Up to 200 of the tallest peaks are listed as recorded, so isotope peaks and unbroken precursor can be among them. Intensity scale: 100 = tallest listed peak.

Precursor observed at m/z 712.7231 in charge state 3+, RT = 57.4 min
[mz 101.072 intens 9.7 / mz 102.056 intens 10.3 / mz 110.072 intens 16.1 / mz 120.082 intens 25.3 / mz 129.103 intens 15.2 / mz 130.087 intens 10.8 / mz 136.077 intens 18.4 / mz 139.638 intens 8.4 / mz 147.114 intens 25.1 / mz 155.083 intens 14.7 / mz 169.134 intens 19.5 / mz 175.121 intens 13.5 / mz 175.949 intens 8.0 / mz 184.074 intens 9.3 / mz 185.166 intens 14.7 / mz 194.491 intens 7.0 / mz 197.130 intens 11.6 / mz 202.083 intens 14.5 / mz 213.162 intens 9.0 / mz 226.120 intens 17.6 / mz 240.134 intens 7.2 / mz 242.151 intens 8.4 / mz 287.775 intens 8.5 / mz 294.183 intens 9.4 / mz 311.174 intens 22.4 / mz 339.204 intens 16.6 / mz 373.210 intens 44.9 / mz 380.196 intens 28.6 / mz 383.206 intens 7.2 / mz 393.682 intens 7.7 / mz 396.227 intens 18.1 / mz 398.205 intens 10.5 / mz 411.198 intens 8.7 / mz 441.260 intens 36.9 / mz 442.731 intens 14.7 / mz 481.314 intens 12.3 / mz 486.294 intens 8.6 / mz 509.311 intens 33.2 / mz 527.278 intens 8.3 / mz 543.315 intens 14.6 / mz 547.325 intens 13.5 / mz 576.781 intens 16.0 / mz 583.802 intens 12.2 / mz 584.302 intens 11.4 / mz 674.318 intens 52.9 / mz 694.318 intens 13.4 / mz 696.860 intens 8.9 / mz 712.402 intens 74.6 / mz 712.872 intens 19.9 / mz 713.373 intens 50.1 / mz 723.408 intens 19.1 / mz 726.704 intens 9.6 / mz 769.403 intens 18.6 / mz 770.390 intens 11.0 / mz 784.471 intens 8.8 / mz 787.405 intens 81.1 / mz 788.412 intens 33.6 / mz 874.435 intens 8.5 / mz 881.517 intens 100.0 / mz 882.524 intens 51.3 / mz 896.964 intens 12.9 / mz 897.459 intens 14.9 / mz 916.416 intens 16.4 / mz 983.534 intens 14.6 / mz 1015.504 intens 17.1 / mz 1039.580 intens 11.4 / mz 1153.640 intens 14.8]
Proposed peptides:
- M(+15.99)PTTINIPVNSAPGALGLPEK | almost certain, 99%
Mods: oxidation on M1 | Chemical formula: C94H158N24O30S | Calculated monoisotopic mass: 2135.1296 Da | Mass error: +8.3 ppm | Matched intensity: 59% | Backbone bonds with an ion: 10 of 20 | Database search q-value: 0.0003 | Protein: Thiosulfate sulfurtransferase RDL2, mitochondrial (RDL2, Q08742) | Measured neutral mass: 2135.147 Da | Order taken from the database: M1-N6, P8-V9, S11-A12, G14-L16, P19-E20
Fragment assignments:
y(1) +K 147.11
y(3) +PE 373.21
y(4) +L 486.29
y(5) +G 543.32
y(8) +GAL 784.47
y(9) +P 881.52
y(9)^2 441.26
y(11) +SA 1039.58
y(12) +N 1153.64
b(6) 674.32
b(7) +I 787.41
b(9) +PV 983.53
y(1)-H2O 129.10
y(1)-NH3 130.09
y(15)-NH3^2 723.41
b(7)-H2O 769.40
b(7)-NH3 770.39
internal PG 155.08
internal PV-CO 169.13
internal NS-H2O 184.07
internal PV 197.13
internal NS 202.08
internal APG 226.12
internal GAL 242.15
internal PVN 311.17
internal PGAL 339.20
internal PGALG 396.23
internal PVNS 398.21
internal PGALGL 509.31
Imm-E 102.06
b(7) isotope 788.41
y(9) isotope 882.52

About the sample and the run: The sample comes from Saccharomyces cerevisiae. Experimental condition: material: mitochondria; genotype: fmp40 deletion; method: Orbitrap Exploris 480, DDA positive mode. enzyme=trypsin. Fragmentation = HCD.